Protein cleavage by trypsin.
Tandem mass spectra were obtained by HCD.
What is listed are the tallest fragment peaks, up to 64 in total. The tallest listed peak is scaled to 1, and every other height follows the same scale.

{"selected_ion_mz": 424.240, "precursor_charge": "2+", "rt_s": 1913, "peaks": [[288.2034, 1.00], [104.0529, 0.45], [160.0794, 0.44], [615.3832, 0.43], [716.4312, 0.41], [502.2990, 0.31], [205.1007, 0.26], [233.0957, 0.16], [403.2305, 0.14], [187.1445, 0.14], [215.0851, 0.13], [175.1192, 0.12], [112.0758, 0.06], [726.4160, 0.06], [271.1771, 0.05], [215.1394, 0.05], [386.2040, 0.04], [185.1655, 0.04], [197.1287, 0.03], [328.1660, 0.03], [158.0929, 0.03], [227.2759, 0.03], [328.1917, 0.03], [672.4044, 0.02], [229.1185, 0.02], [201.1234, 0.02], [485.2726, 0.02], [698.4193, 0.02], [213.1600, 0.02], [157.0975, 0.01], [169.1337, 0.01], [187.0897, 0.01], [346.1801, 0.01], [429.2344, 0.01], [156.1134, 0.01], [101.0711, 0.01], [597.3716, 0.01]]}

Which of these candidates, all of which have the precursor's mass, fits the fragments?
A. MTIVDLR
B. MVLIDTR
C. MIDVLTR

A, namely MTIVDLR. Matching the b and y ions to the spectrum gives 8 for A, 2 for B and 2 for C.

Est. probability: 0.99
Assignments:
y1 175.1192
y2 288.2034
y3 403.2305
y4 502.2990
y5 615.3832
y6 716.4312
b2 233.0957
b3 346.1801
y1-NH3 158.0929
y2-NH3 271.1771
y3-NH3 386.2040
y4-NH3 485.2726
y5-H2O 597.3716
y6-H2O 698.4193
b2-H2O 215.0851
b3-H2O 328.1660
a2 205.1007
int. IV-CO 185.1655
int. TI-CO 187.1445
int. TI-H2O 197.1287
int. DL-CO 201.1234
int. IV 213.1600
int. TI 215.1394
int. DL 229.1185
int. TIVD 429.2344
Imm-M 104.0529